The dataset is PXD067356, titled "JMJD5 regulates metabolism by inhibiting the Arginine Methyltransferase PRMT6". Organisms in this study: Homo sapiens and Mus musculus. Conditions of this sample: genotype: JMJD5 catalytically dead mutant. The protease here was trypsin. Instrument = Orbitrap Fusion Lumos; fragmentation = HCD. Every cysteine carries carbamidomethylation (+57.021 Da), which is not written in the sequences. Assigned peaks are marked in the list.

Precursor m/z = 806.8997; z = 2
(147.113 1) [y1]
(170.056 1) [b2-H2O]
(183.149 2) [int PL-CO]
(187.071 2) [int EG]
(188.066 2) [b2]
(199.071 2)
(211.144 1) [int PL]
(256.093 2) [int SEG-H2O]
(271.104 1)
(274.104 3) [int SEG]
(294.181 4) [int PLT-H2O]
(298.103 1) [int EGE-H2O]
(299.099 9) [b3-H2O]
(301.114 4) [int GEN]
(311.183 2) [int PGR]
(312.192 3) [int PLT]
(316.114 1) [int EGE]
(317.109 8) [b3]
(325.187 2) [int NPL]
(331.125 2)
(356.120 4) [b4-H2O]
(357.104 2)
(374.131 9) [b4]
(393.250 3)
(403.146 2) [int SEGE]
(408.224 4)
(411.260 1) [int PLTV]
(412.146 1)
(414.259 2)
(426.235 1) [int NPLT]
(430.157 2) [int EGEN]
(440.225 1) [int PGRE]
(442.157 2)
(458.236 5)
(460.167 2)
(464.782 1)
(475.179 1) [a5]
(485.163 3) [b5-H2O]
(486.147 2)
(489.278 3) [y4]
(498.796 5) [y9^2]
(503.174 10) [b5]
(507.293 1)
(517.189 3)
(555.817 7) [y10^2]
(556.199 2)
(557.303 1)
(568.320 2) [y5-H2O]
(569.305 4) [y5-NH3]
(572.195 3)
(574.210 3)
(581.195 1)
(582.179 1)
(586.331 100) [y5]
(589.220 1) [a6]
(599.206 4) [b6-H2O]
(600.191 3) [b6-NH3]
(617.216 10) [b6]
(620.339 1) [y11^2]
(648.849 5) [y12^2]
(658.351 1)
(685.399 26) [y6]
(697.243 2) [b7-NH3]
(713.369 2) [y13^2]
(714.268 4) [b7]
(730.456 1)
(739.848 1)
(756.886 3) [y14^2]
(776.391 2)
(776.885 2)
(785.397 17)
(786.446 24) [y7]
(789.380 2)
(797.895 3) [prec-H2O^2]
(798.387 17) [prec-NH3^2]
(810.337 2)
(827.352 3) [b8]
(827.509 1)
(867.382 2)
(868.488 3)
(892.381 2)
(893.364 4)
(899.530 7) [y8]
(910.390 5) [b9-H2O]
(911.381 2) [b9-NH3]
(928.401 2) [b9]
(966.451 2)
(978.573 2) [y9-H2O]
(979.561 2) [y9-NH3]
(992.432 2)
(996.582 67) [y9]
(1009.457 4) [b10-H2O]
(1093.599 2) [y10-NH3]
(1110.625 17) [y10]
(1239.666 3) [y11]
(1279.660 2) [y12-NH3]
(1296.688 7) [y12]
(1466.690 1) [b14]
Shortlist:
- (+43.01)-GSEGENPLTVPGREK, 25%
Measured neutral mass: 1611.785 Da